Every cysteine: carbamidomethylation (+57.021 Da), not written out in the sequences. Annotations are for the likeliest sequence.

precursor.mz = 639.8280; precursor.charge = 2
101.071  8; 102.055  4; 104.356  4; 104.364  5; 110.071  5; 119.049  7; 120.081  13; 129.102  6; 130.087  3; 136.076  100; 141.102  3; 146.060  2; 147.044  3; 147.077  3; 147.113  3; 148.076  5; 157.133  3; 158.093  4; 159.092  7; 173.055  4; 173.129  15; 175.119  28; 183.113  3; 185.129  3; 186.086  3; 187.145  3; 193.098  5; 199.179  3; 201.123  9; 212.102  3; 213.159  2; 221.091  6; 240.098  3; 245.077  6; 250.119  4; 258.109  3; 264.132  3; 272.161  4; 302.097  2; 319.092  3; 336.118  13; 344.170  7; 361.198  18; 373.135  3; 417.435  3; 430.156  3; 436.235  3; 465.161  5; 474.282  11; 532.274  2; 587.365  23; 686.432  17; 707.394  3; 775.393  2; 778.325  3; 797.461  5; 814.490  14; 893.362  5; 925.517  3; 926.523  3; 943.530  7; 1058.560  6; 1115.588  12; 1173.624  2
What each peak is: [(175.119, "y1 +R"), (361.198, "y2 +W"), (474.282, "y3 +I"), (587.365, "y4 +L"), (686.432, "y5 +V"), (814.490, "y6 +Q"), (943.530, "y7 +E"), (1058.560, "y8 +D"), (1115.588, "y9 +G"), (221.091, "b2 +YG"), (336.118, "b3 +D"), (465.161, "b4 +E"), (158.093, "y1-NH3"), (344.170, "y2-NH3"), (797.461, "y6-NH3"), (925.517, "y7-H2O"), (193.098, "a2"), (173.055, "int(GD)"), (213.159, "int(VL)"), (240.098, "int(EQ-H2O)"), (245.077, "int(DE)"), (258.109, "int(EQ)"), (302.097, "int(GDE)"), (373.135, "int(DEQ)"), (430.156, "int(GDEQ)"), (101.071, "immonium Q"), (102.055, "immonium E"), (136.076, "immonium Y"), (159.092, "immonium W"), (926.523, "y7-H2O isotope")]
Sequences that fit:
* YGDEQVLIWR [confident, 99%]
Formula: C59H87N15O17; Monoisotopic mass: 1277.6404 Da; Precursor error: +0.8 ppm; Bonds covered: 9 of 9; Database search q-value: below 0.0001; Taxon: Bordetella bronchiseptica; Residues the ladder does not order: none

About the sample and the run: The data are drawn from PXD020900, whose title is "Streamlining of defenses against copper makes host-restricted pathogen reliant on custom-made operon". This one is from Bordetella bronchiseptica. The study examines how Bordetella species cope with copper excess. Bacteria grown in Stainer-Scholte medium with or without 2 mM CuSO4 were analysed by shotgun proteomics of soluble and insoluble fractions to find copper-induced proteins. Conditions of this sample: material: cells; medium: Stainer-Scholte medium. The sample was digested using trypsin. Measurements were performed with Q Exactive as the instrument.